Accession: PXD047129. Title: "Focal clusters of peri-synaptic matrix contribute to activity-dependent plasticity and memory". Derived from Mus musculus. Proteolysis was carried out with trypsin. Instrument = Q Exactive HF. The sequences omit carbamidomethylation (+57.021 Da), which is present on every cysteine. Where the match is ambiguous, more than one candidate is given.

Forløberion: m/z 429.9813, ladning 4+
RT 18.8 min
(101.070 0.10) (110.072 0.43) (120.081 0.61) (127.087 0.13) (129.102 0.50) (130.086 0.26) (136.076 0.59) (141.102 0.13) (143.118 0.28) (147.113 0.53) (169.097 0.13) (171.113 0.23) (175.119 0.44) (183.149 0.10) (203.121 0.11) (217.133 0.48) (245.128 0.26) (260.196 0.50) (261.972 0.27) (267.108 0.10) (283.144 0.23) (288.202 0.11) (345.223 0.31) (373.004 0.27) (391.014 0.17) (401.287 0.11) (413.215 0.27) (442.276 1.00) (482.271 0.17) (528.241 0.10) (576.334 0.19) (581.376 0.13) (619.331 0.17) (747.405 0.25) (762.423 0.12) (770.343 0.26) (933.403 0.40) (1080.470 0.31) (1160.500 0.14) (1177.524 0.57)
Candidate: RVPEHTPADDPTLLR (strong, 90%)
Molecular formula: C74H121N23O24 | Error: +0.4 ppm | Explained intensity: 19% | Backbone bonds with an ion: 5 of 14 | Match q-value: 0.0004 | Protein: Translation initiation factor eIF2B subunit delta (Eif2b4, Q61749) | Location: 143-157 | Order taken from the database: R1-E4, T6-T12
Peaks accounted for: immonium H 110.07, b2-NH3²⁺ 120.08, y1 175.12, y2 288.20, y3 401.29, b4 482.27, y5-H2O 581.38, b5 619.33
Likely interfering peptide: LPFYNQDHEK/3 at m/z 430.88, with y1 147.11, y3 413.22, y4 528.24, y6 770.34, y7 933.40, y8 1080.47, y9 1177.52